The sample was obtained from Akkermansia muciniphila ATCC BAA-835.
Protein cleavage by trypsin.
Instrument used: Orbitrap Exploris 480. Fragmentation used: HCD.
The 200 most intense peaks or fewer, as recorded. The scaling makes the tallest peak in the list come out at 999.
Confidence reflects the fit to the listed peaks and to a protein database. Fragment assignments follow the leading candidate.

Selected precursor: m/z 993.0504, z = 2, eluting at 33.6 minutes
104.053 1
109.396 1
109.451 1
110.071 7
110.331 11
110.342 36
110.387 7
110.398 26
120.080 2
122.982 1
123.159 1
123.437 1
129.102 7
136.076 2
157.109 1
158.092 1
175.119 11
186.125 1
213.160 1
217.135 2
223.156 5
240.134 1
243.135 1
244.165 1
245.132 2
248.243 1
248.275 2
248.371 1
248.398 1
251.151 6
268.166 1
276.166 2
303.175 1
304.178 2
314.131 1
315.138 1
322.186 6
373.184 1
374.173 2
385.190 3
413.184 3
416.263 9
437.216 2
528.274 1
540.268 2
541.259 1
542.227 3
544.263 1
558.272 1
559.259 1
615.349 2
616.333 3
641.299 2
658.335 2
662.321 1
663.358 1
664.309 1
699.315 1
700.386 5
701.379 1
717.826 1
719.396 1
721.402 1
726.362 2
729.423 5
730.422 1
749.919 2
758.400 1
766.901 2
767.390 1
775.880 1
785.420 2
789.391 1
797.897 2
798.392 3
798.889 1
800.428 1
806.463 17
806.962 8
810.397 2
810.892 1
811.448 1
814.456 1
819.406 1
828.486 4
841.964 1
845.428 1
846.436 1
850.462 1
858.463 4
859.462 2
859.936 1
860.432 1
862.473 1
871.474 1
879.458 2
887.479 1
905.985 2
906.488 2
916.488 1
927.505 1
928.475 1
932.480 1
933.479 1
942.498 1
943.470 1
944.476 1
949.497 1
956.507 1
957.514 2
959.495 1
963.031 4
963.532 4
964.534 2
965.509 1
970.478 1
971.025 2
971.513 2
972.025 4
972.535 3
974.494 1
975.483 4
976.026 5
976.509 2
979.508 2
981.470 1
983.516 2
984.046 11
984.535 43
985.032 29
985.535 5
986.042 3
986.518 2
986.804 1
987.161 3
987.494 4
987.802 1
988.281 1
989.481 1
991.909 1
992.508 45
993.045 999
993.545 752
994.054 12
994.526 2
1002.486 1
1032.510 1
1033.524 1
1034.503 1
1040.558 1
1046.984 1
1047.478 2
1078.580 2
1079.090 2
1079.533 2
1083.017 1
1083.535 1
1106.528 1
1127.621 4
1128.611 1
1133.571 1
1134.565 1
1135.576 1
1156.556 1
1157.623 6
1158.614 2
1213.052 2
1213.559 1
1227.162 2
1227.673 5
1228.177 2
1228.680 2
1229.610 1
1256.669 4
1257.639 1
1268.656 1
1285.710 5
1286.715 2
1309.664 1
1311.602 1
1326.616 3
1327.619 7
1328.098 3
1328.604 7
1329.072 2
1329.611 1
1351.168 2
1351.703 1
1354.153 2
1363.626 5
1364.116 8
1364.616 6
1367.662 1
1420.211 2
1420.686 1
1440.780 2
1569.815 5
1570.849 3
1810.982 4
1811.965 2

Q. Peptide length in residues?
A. It contains 17 residues.

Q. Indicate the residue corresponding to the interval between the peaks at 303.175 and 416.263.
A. A gap of 113.088 fits leucine or isoleucine (L/I), residue mass 113.084.

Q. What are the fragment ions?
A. y1 175.12; y2 303.18; y3 416.26; y5 616.33; y6 729.42; y7 858.46; y8 987.49; y10 1157.62; y11 1285.71; y12++ 721.40; y13++ 749.92; y14++ 806.46; b2 245.13; b3 374.17; b6 700.39; b7 828.49; b10 1127.62; b11 1256.67; b13 1440.78; b14 1569.82; b14++ 785.42; b15++ 841.96; b16 1810.98; b16++ 905.99; y1-H2O 157.11; y1-NH3 158.09; y4-NH3 528.27; y8-NH3 970.48; y15-NH3++ 862.47; b7-NH3 811.45; a2 217.14; precursor-H2O++ 984.05; precursor-NH3++ 984.54; precursor++ 993.05; M immonium 104.05; y6 isotope 730.42; y14++ isotope 806.96; y7 isotope 859.46; b16++ isotope 906.49; precursor-NH3++ isotope 985.03; precursor-NH3++ 2nd isotope 985.54; precursor-NH3++ 3rd isotope 986.04; precursor++ isotope 993.55; precursor++ 2nd isotope 994.05; y11 isotope 1286.72

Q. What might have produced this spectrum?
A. MLELGRKGLEEIAELQR
Probability: 99%